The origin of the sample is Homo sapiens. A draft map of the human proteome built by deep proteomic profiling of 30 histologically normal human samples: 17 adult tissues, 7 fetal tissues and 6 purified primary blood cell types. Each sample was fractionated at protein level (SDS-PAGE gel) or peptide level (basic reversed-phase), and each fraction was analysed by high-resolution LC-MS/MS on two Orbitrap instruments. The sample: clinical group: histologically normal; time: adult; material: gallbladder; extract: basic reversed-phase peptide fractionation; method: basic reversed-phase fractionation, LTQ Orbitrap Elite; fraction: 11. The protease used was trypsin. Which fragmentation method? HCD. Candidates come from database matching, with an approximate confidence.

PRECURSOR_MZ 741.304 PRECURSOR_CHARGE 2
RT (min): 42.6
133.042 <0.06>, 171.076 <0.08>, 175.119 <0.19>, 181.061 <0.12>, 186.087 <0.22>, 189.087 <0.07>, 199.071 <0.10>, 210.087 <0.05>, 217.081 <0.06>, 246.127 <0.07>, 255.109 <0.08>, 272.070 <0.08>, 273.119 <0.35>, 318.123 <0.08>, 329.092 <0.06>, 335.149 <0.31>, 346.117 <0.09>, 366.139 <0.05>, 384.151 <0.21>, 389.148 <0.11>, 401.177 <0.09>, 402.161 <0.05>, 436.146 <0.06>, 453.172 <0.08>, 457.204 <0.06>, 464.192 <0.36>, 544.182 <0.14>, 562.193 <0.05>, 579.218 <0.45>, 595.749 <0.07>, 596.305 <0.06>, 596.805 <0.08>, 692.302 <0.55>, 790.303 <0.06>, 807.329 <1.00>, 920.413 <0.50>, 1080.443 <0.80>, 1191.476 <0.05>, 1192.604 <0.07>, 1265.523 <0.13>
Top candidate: Q(+0.98)SGQC(+57.02)LDIDEC(+57.02)R
Probability correct: 95%
Modifications: deamidation on Q1, carbamidomethylation on C5 and carbamidomethylation on C11
Calculated mass: 1480.5922 Da
Bond coverage: 9 of 11
Observed mass: 1480.593 Da
Residues the ladder does not order: Q1-S2, G3-Q4
Fragment ions:
175.119 → y1 +R
335.149 → y2 +C(+57.02)
464.192 → y3 +E
579.218 → y4 +D
692.302 → y5 +I
807.329 → y6 +D
920.413 → y7 +L
1080.443 → y8 +C(+57.02)
1265.523 → y10 +GQ
217.081 → b2 +Q(+0.98)S
402.161 → b4 +GQ
562.193 → b5 +C(+57.02)
790.303 → b7 +LD
318.123 → y2-NH3
1191.476 → y9-NH3
595.749 → y9-H2O++
199.071 → b2-H2O
384.151 → b4-H2O
544.182 → b5-H2O
189.087 → a2
186.087 → internal-GQ
255.109 → internal-SGQ-H2O
273.119 → internal-SGQ
346.117 → internal-GQC(+57.02)
389.148 → internal-C(+57.02)LD
133.042 → imm(C(cam))